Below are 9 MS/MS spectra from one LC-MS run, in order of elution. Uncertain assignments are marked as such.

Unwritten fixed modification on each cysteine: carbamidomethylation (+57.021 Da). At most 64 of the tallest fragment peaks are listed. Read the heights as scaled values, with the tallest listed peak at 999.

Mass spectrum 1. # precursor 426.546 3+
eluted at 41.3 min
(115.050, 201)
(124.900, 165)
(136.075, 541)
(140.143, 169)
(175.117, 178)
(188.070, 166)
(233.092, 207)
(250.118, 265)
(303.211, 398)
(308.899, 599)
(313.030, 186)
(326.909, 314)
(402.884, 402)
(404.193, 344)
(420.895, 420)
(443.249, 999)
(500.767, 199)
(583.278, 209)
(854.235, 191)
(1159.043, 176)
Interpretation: NYDPQK(+114.04)DKR
Chance of being right: 80%
Interpreted peaks: 443.249 -> y6^2+ | 136.075 -> immonium Y | 303.211 -> y2 | 250.118 -> a2 | 500.767 -> y7^2+ | 175.117 -> y1

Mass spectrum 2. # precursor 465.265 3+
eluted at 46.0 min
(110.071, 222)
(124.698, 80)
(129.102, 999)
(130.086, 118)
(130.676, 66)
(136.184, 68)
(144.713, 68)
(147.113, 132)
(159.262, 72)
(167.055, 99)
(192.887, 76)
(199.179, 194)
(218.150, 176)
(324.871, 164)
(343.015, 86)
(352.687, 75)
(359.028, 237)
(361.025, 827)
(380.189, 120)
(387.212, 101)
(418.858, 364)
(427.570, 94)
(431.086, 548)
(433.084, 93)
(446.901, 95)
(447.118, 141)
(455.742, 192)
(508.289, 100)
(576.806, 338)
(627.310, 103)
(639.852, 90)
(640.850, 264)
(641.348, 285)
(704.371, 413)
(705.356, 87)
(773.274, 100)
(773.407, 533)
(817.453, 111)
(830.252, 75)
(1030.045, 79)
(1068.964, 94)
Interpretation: LKLEHPK(+114.04)SEAK
Chance of being right: 95%
Interpreted peaks: 129.102 -> y1-18 | 773.407 -> y6 | 576.806 -> y9^2+ | 641.348 -> y10^2+ isotope | 640.850 -> y10^2+ | 110.071 -> immonium H | 455.742 -> y7^2+ | 218.150 -> y2 | 147.113 -> y1 | 380.189 -> int LEH | 130.086 -> y1-17 | 627.310 -> int PK(+114.04)SEA | 387.212 -> y6^2+ | 508.289 -> int KLEH | 427.570 -> y10^3+

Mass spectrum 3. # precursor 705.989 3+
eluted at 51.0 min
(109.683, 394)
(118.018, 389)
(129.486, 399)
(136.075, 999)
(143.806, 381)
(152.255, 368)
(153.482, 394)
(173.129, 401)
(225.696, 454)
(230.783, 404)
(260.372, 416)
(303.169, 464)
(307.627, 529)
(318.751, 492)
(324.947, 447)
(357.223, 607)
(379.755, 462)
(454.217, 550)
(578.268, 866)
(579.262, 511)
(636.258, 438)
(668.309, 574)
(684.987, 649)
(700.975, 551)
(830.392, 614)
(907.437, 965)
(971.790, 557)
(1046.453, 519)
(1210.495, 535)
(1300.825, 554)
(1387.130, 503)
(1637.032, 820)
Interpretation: SIRPDNM(+15.99)SEYSK(+114.04)QM(+15.99)QR
Chance of being right: 90%
Interpreted peaks: 136.075 -> immonium Y | 907.437 -> y6 | 578.268 -> y4 | 357.223 -> b3 | 454.217 -> y6^2+ | 1046.453 -> b9 | 173.129 -> a2

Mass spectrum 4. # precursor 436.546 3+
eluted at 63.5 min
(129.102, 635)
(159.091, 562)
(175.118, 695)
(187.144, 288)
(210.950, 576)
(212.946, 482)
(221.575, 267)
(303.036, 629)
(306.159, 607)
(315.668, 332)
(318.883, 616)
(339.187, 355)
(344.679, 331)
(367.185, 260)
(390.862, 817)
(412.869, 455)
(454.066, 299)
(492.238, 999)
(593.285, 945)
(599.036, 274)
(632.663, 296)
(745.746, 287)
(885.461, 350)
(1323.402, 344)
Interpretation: unassigned

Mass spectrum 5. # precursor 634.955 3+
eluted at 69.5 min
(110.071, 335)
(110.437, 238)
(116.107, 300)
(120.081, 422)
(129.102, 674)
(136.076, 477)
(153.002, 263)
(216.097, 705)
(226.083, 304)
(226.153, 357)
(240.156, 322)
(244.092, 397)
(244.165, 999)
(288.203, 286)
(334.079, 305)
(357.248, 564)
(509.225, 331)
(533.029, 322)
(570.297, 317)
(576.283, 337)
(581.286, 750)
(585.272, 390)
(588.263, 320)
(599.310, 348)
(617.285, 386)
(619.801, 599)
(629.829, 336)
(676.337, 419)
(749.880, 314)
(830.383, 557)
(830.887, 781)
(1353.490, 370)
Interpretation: unassigned

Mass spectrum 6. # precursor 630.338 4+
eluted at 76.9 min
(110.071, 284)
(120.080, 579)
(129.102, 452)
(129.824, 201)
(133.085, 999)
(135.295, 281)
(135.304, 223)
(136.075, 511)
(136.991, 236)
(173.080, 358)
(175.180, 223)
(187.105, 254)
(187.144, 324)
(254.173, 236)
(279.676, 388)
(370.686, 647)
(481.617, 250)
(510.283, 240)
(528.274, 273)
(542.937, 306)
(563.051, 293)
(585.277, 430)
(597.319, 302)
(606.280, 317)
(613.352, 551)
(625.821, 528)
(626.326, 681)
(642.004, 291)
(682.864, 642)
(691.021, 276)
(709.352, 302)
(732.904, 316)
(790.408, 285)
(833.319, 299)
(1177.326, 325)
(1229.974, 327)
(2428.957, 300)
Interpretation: no confident match

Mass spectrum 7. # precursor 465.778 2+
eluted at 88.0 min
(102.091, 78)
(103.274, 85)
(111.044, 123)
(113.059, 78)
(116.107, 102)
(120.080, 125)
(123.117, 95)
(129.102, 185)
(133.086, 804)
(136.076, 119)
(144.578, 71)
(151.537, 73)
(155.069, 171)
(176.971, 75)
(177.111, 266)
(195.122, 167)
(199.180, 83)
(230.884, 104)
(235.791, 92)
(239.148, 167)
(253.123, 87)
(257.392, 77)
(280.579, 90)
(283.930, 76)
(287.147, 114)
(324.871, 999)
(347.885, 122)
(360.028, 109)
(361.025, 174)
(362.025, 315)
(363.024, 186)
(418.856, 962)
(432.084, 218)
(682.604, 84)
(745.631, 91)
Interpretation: not identified

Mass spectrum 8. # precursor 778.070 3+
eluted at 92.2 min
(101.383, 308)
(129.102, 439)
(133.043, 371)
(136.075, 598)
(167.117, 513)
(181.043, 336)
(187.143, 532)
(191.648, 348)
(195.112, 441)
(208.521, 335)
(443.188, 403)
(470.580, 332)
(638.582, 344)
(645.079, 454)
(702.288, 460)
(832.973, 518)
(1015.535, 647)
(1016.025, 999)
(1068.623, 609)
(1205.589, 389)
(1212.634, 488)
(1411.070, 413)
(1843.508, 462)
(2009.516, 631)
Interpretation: no confident match

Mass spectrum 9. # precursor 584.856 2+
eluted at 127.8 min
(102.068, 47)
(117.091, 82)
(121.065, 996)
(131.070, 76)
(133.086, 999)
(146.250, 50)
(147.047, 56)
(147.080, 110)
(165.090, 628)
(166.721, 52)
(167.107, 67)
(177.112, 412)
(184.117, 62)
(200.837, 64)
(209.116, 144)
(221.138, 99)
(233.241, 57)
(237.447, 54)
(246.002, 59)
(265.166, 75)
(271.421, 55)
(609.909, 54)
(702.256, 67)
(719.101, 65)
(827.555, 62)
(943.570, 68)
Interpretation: none found

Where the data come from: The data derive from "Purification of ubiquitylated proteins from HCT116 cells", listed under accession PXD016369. Sample species: Homo sapiens. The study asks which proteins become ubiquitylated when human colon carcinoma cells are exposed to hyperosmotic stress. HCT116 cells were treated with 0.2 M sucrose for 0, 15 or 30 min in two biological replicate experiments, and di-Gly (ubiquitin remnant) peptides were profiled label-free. Urea lysis with bortezomib; ubiquitylated proteins captured with biotinylated TR-TUBE and streptavidin beads, trypsin digestion, K-ε-GG antibody enrichment of di-Gly peptides, SDB/GC desalting; label-free LC-MS/MS on Q Exactive. Conditions of this sample: strain: HCT116; material: cells; health: colon carcinoma; treatment: untreated; dose: 0 M; time: 0 min; extract: di-Gly peptide enrichment of TUBE-captured ubiquitylated proteins. enzyme=trypsin. Instrument | Q Exactive.